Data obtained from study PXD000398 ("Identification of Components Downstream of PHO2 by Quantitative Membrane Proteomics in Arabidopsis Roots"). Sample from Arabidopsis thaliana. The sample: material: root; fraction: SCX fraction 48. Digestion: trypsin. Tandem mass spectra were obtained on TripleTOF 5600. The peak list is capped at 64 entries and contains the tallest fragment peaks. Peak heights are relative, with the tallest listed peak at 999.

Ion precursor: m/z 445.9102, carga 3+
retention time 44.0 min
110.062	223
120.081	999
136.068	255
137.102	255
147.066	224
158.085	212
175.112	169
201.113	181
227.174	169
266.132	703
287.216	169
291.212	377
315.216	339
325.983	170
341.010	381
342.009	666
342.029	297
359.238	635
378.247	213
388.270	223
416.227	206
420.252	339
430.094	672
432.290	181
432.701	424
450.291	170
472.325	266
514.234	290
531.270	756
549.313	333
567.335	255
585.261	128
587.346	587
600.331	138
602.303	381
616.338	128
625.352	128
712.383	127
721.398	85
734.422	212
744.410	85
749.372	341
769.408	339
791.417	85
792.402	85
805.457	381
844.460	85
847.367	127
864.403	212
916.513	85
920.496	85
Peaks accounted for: imm. F (120.08), int(LL) (227.17), b_3^2+ (266.13), y_3 (359.24), b_6^2+ (432.70), y_4 (472.33), b_3-17 (514.23), b_3 (531.27), y_5 (587.35), b_4 (602.30), y_6 (734.42), b_5 (749.37), y_7 (805.46), b_6-17 (847.37), b_6 (864.40), y_8 (920.50)
Sequence: [iTRAQ4plex]-RDDAFDLLAR (firm)
Elemental formula: C55[13C]3H94N17[15N]O18
Calculated monoisotopic mass: 1334.7064 Da
Error: +1.7 ppm
Explained intensity: 45%
Bonds covered: 6 of 9
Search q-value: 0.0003
Neutral mass: 1334.709 Da
Stretches of unproven order: R1-D2, L8-R10